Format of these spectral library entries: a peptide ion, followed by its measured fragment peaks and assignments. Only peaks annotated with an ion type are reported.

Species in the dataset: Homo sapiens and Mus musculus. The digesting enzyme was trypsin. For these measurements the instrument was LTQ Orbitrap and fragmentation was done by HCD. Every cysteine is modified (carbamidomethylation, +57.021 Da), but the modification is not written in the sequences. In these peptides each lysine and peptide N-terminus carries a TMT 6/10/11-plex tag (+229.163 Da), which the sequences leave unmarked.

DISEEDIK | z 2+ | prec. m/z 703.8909
217.081,58 int SE
230.170,943 cleaved tag
345.196,999 b1
376.275,439 y1
430.285,183 a2
458.280,260 b2
461.151,68 int SEED
489.359,635 y2
517.317,59 a3
545.312,162 b3
604.385,135 y3
646.360,113 a4
674.354,240 b4
733.428,97 y4
775.400,112 a5
803.396,143 b5
862.468,55 y5
900.411,53 b6-H2O
918.423,946 b6
949.501,151 y6
1031.507,108 b7
1062.585,99 y7
Certainty: very high